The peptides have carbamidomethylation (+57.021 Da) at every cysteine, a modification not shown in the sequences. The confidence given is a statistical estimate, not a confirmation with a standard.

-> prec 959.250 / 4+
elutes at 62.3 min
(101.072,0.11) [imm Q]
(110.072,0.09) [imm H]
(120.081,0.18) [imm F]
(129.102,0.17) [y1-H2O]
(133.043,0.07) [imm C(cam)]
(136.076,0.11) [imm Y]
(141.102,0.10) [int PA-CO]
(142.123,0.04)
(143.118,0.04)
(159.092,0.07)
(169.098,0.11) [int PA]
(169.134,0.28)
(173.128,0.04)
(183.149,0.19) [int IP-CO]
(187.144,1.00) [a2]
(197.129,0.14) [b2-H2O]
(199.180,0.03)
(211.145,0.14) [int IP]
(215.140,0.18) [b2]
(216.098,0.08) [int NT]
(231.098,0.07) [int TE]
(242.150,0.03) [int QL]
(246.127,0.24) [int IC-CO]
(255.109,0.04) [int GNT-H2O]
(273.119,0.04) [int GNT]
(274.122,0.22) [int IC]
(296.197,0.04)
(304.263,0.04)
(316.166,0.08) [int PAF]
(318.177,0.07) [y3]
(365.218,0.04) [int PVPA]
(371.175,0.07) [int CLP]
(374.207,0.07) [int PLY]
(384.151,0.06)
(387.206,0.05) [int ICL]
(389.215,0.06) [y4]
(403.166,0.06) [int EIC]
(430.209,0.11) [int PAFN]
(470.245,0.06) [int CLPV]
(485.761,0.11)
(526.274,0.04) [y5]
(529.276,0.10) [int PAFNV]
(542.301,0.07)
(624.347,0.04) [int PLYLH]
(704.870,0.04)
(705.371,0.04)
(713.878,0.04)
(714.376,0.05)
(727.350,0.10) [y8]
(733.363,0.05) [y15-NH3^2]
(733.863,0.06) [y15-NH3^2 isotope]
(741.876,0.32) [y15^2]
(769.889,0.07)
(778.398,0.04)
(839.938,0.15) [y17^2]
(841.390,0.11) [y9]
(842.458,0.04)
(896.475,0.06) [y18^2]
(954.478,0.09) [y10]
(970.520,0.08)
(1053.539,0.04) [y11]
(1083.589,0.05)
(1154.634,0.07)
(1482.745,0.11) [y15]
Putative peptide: TIPLYLHFAQLAGNTEICLPVPAFNVLNGGSHAGNK
Confidence in the match: strong
PTMs: only the fixed ones | Calculated monoisotopic mass: 3832.9723 Da | Bonds covered: 11 of 35 | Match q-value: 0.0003 | Observed mass: 3832.971 Da | Stretches of unproven order: T1-I2, P3-C18, P20-V21, P22-N25, G29-S31, G34-K36

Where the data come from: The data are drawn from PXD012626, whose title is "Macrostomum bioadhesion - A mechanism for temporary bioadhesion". Sample origin: Macrostomum lignano. Recorded for this sample: strain: DV1. Proteolytic enzyme: trypsin. Fragment spectra were generated by HCD and measured on Q Exactive.